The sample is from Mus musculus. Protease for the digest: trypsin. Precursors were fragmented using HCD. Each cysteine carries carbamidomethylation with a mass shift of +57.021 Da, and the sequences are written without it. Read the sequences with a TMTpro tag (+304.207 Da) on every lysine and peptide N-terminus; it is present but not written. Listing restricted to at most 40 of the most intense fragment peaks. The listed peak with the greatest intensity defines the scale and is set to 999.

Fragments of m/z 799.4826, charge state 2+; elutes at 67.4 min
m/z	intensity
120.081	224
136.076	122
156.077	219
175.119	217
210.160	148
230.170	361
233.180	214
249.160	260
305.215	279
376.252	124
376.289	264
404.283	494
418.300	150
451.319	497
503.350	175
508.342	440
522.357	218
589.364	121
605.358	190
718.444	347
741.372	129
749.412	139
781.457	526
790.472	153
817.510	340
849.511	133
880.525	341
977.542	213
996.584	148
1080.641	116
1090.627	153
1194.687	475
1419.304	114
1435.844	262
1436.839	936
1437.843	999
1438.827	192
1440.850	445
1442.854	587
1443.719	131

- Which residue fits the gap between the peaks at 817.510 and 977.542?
  It works out to 160.032, which fits cysteine (C) with carbamidomethylation (residue mass 160.031).

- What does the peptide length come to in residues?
  A total of 9 residues.

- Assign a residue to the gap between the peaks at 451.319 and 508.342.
  The two peaks differ by 57.023; this matches glycine (G), residue mass 57.021.

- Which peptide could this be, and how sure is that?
  VNSLVCLGK
Assignment confidence: almost certain

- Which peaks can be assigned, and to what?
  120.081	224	?
136.076	122	?
156.077	219	?
175.119	217	?
210.160	148	?
230.170	361	?
233.180	214	?
249.160	260	?
305.215	279	intact tag
376.252	124	?
376.289	264	a1
404.283	494	b1
418.300	150	?
451.319	497	y1
503.350	175	?
508.342	440	y2
522.357	218	?
589.364	121	?
605.358	190	b3
718.444	347	b4
741.372	129	?
749.412	139	?
781.457	526	y4
790.472	153	p-H2O++
817.510	340	b5
849.511	133	?
880.525	341	y5
977.542	213	b6
996.584	148	?
1080.641	116	y7
1090.627	153	b7
1194.687	475	y8
1419.304	114	?
1435.844	262	?
1436.839	936	?
1437.843	999	?
1438.827	192	?
1440.850	445	?
1442.854	587	?
1443.719	131	?

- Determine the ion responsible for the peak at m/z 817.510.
  At m/z 817.510: b5, corresponding to the first 5 residues (VNSLV), charge 1+.

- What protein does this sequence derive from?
  SCY1-like protein 2 (Scyl2, Q8CFE4), residues 506 to 514.

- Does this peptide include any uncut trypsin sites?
  No site was missed.

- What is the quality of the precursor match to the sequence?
  The calculated m/z equals 799.4832; accordingly, the error equals -0.7 ppm.